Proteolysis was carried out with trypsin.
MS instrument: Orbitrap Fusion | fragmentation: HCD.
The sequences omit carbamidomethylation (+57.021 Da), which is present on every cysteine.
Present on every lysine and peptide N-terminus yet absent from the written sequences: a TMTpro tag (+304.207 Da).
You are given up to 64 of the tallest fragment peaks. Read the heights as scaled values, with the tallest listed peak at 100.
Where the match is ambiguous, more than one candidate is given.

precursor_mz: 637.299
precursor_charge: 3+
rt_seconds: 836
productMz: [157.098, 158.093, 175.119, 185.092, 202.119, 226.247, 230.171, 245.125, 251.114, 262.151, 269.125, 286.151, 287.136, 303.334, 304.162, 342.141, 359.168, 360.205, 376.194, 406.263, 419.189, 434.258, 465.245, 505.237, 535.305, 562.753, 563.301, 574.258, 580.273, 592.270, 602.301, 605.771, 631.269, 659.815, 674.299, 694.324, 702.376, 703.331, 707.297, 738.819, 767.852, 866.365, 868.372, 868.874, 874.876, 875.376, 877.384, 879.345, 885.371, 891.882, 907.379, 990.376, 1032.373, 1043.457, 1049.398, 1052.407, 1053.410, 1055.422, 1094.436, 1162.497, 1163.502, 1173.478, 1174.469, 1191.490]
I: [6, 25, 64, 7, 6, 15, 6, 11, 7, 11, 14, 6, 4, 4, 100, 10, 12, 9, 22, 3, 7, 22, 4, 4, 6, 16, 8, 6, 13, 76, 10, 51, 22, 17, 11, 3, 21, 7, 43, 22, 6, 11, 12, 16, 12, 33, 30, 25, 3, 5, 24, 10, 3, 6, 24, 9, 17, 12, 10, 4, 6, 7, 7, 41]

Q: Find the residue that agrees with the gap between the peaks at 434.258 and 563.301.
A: Difference 129.043, in line with glutamate (E) (residue mass 129.043).

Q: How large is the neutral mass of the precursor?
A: 1908.875 Da [(m/z − 1.00728) × 3].

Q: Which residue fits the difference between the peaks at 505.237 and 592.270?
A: The residue mass of serine (S) is 87.032, which matches the gap of 87.033.

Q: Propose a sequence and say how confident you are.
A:
1. EERPSQGDDSENSR (confidence 99%)

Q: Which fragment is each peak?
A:
- int(PS-CO), 157.098
- y1-NH3, 158.093
- y1, 175.119
- int(PS), 185.092
- y2-NH3, 245.125
- y2, 262.151
- int(ER), 286.151
- y3-NH3, 359.168
- b3^2, 360.205
- y3, 376.194
- a1, 406.263
- b1, 434.258
- y4, 505.237
- a2, 535.305
- b2, 563.301
- y5-H2O, 574.258
- y5, 592.270
- b8^2, 602.301
- b9^2, 659.815
- y12^2, 674.299
- b10-H2O^2, 694.324
- b3-NH3, 702.376
- b10^2, 703.331
- y6, 707.297
- y13^2, 738.819
- b11^2, 767.852
- y8, 879.345
- y9-NH3, 990.376
- y10, 1094.436
- y11-H2O, 1173.478
- y11-NH3, 1174.469
- y11, 1191.490

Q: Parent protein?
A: Afadin (Afdn, O35889), residues 184 to 197; number of other genes with the same peptide: 1.

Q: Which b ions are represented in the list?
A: b1, b2, b3, b8, b9, b10 and b11.

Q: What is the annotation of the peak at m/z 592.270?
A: mz=592.270; ion=y5; description=the last 5 residues (SENSR), charge 1+

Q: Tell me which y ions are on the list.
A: y1, y2, y3, y4, y5, y6, y8, y10, y11, y12 and y13.